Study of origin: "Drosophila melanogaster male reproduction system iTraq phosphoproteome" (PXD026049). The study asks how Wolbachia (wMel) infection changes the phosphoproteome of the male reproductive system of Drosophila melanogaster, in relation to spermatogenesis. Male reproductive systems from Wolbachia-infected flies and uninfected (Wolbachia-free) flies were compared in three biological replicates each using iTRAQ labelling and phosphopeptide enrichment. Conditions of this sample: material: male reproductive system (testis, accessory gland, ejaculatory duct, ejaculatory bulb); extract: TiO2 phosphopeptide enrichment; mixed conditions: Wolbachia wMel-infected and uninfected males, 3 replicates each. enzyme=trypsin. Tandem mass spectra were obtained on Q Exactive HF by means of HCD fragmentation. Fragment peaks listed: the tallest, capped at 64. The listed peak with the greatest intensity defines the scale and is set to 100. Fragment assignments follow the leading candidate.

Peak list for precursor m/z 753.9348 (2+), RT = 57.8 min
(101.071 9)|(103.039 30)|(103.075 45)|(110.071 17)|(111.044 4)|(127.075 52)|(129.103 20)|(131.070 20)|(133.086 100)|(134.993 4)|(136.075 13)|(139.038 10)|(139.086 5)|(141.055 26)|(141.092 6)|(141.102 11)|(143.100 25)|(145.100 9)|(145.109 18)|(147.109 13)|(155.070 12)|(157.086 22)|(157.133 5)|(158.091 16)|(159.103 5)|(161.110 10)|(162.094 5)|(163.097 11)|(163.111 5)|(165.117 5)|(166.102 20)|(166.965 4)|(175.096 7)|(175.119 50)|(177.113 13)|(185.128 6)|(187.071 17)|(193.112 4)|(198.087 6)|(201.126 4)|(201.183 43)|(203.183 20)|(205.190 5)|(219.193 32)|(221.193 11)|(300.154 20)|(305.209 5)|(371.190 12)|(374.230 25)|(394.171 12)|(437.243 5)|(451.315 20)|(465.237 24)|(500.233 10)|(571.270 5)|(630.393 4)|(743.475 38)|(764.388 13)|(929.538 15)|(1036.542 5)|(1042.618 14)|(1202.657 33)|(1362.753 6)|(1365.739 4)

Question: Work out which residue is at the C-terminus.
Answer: The residue is arginine (R).

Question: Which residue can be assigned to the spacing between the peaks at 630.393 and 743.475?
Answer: The gap comes to 113.082. The residue that fits is leucine or isoleucine (L/I), residue mass 113.084.

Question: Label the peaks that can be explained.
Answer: 175.12 is y_1, 630.39 is y_6, 743.48 is y_7, 929.54 is y_9, 1042.62 is y_10, 465.24 is b_1, 764.39 is b_4, 158.09 is y_1-17, 437.24 is a_1, 305.21 is whole tag

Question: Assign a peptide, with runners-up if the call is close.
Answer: (+304.21)-C(+57.02)IADLSALALR
Probability: 0.99

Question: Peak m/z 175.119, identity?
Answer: The peak at m/z 175.119 is y_1: the last residue (R), charge 1+.

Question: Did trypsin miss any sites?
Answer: No missed sites.